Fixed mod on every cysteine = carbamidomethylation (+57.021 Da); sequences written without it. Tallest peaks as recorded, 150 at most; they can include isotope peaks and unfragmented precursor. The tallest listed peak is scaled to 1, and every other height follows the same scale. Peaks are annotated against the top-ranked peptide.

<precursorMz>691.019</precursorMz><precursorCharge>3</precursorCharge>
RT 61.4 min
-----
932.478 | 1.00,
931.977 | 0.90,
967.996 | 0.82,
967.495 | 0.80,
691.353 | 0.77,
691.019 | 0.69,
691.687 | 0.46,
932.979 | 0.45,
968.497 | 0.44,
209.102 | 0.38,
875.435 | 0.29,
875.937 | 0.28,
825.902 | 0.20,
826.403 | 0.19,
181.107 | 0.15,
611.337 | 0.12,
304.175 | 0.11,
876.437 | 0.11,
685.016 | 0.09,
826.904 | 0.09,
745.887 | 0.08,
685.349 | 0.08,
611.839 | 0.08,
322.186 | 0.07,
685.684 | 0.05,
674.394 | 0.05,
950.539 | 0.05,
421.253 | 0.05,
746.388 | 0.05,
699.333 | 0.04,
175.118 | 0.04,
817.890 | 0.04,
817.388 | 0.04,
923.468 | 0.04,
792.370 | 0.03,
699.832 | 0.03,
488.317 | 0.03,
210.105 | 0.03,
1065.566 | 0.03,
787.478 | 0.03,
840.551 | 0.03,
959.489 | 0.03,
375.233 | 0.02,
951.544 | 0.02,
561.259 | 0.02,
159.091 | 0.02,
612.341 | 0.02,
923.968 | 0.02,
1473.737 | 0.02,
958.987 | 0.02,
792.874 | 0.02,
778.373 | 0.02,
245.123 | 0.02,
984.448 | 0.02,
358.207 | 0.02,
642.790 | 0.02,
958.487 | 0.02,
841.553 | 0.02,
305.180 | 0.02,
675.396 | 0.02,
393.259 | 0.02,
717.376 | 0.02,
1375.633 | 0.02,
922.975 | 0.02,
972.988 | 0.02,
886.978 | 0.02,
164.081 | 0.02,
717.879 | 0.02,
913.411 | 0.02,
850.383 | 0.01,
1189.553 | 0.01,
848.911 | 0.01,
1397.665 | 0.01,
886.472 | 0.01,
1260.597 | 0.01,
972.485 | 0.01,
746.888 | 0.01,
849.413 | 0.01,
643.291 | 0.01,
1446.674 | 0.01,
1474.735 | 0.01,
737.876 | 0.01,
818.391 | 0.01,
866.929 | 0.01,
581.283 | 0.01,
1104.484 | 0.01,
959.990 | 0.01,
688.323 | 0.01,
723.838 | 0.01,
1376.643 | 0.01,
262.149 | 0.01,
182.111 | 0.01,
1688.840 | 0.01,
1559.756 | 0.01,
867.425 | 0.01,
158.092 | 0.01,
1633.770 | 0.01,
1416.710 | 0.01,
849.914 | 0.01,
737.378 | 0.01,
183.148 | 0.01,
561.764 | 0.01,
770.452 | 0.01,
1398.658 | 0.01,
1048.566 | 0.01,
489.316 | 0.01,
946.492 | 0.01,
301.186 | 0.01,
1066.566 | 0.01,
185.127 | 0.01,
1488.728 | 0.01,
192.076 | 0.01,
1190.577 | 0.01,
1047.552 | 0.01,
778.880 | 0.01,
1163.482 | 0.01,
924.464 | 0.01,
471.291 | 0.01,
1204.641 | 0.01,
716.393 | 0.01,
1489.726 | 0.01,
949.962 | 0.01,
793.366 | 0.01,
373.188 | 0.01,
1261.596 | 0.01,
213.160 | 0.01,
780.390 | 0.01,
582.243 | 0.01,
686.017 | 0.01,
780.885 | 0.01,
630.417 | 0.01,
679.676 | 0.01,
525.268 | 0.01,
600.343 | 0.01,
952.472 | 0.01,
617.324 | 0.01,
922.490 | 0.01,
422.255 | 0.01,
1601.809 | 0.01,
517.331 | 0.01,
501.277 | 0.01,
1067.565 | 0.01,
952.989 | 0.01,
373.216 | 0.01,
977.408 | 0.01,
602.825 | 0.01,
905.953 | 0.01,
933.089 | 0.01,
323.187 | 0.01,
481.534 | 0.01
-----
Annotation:
m/z 175.118: y1 +R
m/z 262.149: y2 +S
m/z 375.233: y3 +L
m/z 488.317: y4 +I
m/z 674.394: y5 +W
m/z 787.478: y6 +L
m/z 950.539: y7 +Y
m/z 1065.566: y8 +D
m/z 611.337: y9^2 +R
m/z 717.376: y11^2 +PD
m/z 745.887: y12^2 +G
m/z 825.902: y13^2 +C
m/z 875.435: y14^2 +V
m/z 931.977: y15^2 +L
m/z 967.495: y16^2 +A
m/z 209.102: b2 +HA
m/z 322.186: b3 +L
m/z 421.253: b4 +V
m/z 581.283: b5 +C
m/z 850.383: b8 +GPD
m/z 561.259: b10^2 +RD
m/z 642.790: b11^2 +Y
m/z 1397.665: b12 +L
m/z 699.333: b12^2
m/z 792.370: b13^2 +W
m/z 848.911: b14^2 +I
m/z 158.092: y1-17
m/z 245.123: y2-17
m/z 358.207: y3-17
m/z 471.291: y4-17
m/z 770.452: y6-17
m/z 1047.552: y8-18
m/z 1204.641: y9-17
m/z 602.825: y9-17^2
m/z 1416.710: y11-17
m/z 1473.737: y12-17
m/z 737.378: y12-17^2
m/z 1633.770: y13-17
m/z 817.388: y13-17^2
m/z 866.929: y14-17^2
m/z 922.975: y15-18^2
m/z 923.468: y15-17^2
m/z 958.487: y16-18^2
m/z 304.175: b3-18
m/z 1104.484: b10-17
m/z 181.107: a2
m/z 393.259: a4
m/z 685.016: precursor-18^3
m/z 691.019: precursor^3
m/z 185.127: AL internal
m/z 213.160: LV internal
m/z 373.188: LVC internal
m/z 159.091: Imm-W
m/z 182.111: a2 isotope
m/z 210.105: b2 isotope
m/z 305.180: b3-18 isotope
m/z 323.187: b3 isotope
m/z 422.255: b4 isotope
m/z 489.316: y4 isotope
m/z 561.764: b10^2 isotope
m/z 611.839: y9^2 isotope
m/z 612.341: y9^2 2nd isotope
m/z 643.291: b11^2 isotope
m/z 675.396: y5 isotope
m/z 685.349: precursor-18^3 isotope
m/z 685.684: precursor-18^3 2nd isotope
m/z 686.017: precursor-18^3 3rd isotope
m/z 691.353: precursor^3 isotope
m/z 691.687: precursor^3 2nd isotope
m/z 699.832: b12^2 isotope
m/z 717.879: y11^2 isotope
m/z 737.876: y12-17^2 isotope
m/z 746.388: y12^2 isotope
m/z 746.888: y12^2 2nd isotope
m/z 792.874: b13^2 isotope
m/z 817.890: y13-17^2 isotope
m/z 818.391: y13-17^2 2nd isotope
m/z 826.403: y13^2 isotope
m/z 826.904: y13^2 2nd isotope
m/z 849.413: b14^2 isotope
m/z 849.914: b14^2 2nd isotope
m/z 867.425: y14-17^2 isotope
m/z 875.937: y14^2 isotope
m/z 876.437: y14^2 2nd isotope
m/z 923.968: y15-17^2 isotope
m/z 924.464: y15-17^2 2nd isotope
m/z 932.478: y15^2 isotope
m/z 932.979: y15^2 2nd isotope
m/z 951.544: y7 isotope
m/z 958.987: y16-18^2 isotope
m/z 959.489: y16-18^2 2nd isotope
m/z 959.990: y16-18^2 3rd isotope
m/z 967.996: y16^2 isotope
m/z 968.497: y16^2 2nd isotope
m/z 1066.566: y8 isotope
m/z 1067.565: y8 2nd isotope
m/z 1398.658: b12 isotope
m/z 1474.735: y12-17 isotope
Top candidate: HALVCGPDRDYLWILSR
ID confidence: confident, 99%
Competing matches: n/a
PTMs: only the fixed ones | Elemental formula: C93H143N27O25S | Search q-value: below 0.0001 | Precursor neutral mass: 2070.035 Da

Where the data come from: The sample was digested using trypsin. Tandem mass spectra were obtained on Orbitrap Fusion Lumos by means of HCD fragmentation.